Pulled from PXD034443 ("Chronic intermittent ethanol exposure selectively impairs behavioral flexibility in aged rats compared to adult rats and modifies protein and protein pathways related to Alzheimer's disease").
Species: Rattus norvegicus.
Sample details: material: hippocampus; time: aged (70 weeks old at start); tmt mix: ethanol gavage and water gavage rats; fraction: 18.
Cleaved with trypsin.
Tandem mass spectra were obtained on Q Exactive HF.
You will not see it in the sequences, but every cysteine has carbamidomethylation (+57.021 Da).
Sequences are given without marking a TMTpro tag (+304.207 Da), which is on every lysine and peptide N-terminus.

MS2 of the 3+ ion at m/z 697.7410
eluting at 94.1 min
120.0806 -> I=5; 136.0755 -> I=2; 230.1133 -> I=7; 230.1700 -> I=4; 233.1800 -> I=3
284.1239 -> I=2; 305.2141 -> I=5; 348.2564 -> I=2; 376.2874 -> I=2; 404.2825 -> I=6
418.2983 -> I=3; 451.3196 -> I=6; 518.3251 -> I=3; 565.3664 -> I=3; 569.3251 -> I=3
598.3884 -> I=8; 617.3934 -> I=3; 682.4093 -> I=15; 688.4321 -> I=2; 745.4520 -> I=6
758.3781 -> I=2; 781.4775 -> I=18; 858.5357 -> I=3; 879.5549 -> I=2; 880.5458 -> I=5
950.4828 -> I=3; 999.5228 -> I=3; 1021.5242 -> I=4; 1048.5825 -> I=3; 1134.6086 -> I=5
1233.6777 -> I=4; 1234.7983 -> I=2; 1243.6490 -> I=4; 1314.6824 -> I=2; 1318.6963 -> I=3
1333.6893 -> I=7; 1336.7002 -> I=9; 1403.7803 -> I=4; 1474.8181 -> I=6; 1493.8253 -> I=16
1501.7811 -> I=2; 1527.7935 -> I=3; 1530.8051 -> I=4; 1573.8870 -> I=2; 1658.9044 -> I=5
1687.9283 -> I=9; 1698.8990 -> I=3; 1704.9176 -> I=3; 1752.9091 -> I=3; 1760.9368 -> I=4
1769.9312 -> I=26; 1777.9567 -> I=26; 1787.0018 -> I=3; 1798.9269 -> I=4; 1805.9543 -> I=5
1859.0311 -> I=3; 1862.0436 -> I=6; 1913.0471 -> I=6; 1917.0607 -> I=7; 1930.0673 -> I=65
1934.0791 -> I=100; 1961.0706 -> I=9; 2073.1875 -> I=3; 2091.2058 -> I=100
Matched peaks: 120.0806 [F immonium] | 305.2141 [tag ion] | 376.2874 [a1] | 404.2825 [b1] | 451.3196 [y1] | 518.3251 [b2] | 598.3884 [y2] | 617.3934 [b3] | 688.4321 [b4] | 745.4520 [b5] | 858.5357 [b6] | 950.4828 [y6] | 1021.5242 [y7] | 1134.6086 [y8] | 1233.6777 [y9] | 1403.7803 [y11] | 1474.8181 [y12] | 1493.8253 [b13] | 1573.8870 [y13] | 1687.9283 [y14] | 2091.2058 [precursor]
Top hit: VNVAGLVLAGSADFK + a sodium ion in place of a proton (+21.982 Da) (site open)
Confidence in the match: 90%
Not ruled out: none found
Protein match: Eukaryotic peptide chain release factor subunit 1 (Etf1, Q5U2Q7) | Protein positions: 219-233 | Observed mass: 2090.201 Da